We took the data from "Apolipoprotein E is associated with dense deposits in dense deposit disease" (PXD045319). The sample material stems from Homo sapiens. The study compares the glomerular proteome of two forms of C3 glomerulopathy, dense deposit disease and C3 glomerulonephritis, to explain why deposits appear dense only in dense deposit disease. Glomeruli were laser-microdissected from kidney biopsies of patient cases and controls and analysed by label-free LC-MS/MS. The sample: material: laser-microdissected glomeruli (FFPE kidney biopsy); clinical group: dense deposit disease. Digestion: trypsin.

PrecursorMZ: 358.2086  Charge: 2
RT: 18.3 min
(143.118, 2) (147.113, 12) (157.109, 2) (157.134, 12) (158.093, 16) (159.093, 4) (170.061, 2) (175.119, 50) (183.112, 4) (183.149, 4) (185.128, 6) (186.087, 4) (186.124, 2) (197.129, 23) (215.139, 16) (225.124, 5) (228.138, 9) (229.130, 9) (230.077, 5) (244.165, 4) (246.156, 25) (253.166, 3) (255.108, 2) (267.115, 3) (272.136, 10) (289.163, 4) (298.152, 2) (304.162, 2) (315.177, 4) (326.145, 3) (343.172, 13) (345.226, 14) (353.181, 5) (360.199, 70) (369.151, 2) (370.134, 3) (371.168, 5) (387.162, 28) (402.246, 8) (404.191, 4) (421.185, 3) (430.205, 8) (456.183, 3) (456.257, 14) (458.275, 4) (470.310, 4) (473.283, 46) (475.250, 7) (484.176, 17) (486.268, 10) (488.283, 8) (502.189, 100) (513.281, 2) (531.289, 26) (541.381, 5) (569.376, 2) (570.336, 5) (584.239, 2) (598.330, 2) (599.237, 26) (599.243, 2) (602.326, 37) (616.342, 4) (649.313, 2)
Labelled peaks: y1 = 175.119 | y2 = 246.156 | y3 = 345.226 | y5 = 531.289 | y6 = 602.326 | b2 = 185.128 | y1-H2O = 157.109 | y1-NH3 = 158.093 | y2-NH3 = 229.130 | y4-H2O = 456.257 | y5-H2O = 513.281 | b4-H2O = 353.181 | a2 = 157.134
Candidate peptides:
  LAGEVAR (probable)
Modifications: none; Formula: C30H54N10O10; Calculated mass: 714.4024 Da; Matched intensity: 29%; Protein match: Membrane protein MLC1 (MLC1, Q15049); Location: 350-356; Species: Homo sapiens; Observed mass: 714.403 Da; Residues the ladder does not order: G3-E4